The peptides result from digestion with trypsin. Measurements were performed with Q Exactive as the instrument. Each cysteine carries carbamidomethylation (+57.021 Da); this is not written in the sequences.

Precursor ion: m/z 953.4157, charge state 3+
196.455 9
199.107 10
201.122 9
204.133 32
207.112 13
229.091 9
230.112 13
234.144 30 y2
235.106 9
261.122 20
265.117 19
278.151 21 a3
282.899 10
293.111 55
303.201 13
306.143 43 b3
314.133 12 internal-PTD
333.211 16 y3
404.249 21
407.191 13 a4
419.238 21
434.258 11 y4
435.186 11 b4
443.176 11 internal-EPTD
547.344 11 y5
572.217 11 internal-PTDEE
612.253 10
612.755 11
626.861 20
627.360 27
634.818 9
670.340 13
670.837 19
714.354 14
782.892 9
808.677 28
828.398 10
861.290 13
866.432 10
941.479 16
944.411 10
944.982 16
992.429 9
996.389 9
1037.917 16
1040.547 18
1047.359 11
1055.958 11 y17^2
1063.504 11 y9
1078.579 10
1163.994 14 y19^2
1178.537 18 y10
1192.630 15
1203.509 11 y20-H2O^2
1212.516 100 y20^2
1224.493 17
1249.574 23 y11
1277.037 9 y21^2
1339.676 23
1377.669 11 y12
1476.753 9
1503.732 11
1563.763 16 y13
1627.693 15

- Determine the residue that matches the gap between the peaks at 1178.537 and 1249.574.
  Subtraction gives 71.037, which matches the residue mass of alanine (A) (71.037).

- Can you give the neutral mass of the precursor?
  The value is 2857.225 Da, the product of (m/z − 1.00728) and 3.

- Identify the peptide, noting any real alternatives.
  1) AAYEPTDEECEWKADEEEELTVSK - high
Probable second peptide in the scan: GATLSHFNIVNNAYTVGK, charge 2, m/z 953.49; its peaks: 204.133 (y2), 230.112 (b3), 303.201 (y3), 404.249 (y4), 714.354 (b7), 828.398 (b8), 866.432 (y8), 941.479 (b9), 1040.547 (b10), 1078.579 (y10), 1192.630 (y11), 1339.676 (b13), 1476.753 (y13)